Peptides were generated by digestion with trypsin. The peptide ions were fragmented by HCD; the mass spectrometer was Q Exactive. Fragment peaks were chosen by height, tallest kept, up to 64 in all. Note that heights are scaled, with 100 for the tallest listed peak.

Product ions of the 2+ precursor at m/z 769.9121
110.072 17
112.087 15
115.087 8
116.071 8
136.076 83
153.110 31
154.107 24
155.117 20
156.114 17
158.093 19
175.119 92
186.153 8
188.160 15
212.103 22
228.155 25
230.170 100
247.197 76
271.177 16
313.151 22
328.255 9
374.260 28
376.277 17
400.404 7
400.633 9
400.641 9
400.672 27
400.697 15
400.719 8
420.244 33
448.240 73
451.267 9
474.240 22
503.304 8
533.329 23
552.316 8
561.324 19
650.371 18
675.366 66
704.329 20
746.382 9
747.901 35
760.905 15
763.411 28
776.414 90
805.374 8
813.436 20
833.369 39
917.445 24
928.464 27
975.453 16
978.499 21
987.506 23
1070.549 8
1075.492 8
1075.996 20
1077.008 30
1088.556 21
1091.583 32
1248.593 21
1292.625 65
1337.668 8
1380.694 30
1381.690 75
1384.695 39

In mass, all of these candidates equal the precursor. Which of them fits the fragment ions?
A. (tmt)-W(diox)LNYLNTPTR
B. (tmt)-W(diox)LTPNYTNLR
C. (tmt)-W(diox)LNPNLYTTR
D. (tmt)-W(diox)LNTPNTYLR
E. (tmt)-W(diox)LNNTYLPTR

D. Per candidate, the matched b and y ions number 6 for A, 6 for B, 6 for C, 12 for D and 6 for E.

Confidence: fairly high
Fragment matches: 112.087 is immonium R-NH3; 136.076 is immonium Y; 158.093 is y1-NH3+; 175.119 is y1+; 230.170 is tag ion; 271.177 is y2-NH3+; 313.151 is int NTP; 420.244 is a1+; 448.240 is b1+; 451.267 is y3+; 533.329 is a2+; 552.316 is y4+; 561.324 is b2+; 675.366 is b3+; 746.382 is y6-NH3+; 760.905 is prec-H2O++; 763.411 is y6+; 776.414 is b4+; 978.499 is y8+; 987.506 is b6+; 1070.549 is b7-H2O+; 1088.556 is b7+; 1091.583 is y9+